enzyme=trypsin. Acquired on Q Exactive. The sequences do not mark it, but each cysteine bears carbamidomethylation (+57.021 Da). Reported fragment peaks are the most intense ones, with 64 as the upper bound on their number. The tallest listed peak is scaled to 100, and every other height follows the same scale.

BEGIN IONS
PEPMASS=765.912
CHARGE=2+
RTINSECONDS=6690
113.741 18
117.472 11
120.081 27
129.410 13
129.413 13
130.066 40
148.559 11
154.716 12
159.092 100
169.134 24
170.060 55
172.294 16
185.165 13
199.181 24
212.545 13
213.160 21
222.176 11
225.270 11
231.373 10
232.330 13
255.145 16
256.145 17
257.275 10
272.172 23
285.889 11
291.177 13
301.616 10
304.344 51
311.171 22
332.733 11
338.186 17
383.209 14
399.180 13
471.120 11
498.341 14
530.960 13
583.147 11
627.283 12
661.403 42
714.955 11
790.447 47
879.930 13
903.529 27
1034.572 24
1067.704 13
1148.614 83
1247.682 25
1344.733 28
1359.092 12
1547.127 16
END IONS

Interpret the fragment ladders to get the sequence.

The uncharged mass of the precursor at m/z 765.912 (2+) is 1529.809 Da.

y ladder from the C-terminus, baseline water + proton = 19.018:
y2 272.172: +253.154 = a gap consistent with P + R
y4 498.341: +226.169 = possibly L/I + L/I
y5 661.403: +163.062 = Y
y6 790.447: +129.044 = E
y7 903.529: +113.082 = L/I
y8 1034.572: +131.043 = M
y9 1148.614: +114.042 = N
y10 1247.682: +99.068 = V
y11 1344.733: +97.051 = P
End of the y ladder to MH+: 186.08 = W

Sequence with mass gaps: WPVNMLEY{226.169}{253.154}. L is written for L/I.

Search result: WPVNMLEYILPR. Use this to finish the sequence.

226.169: IL, 226.168 by calculation
253.154: PR, 253.154 by calculation
Calculated mass 1529.806 Da; observed 1529.809 Da.

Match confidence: secure, 99%
Ions assigned:
y2 272.172
y4 498.341
y5 661.403
y6 790.447
y7 903.529
y8 1034.572
y9 1148.614
y10 1247.682
y11 1344.733
b3 383.209
y2-NH3 255.145
a2 256.145
internal-PVN 311.171
W immonium 159.092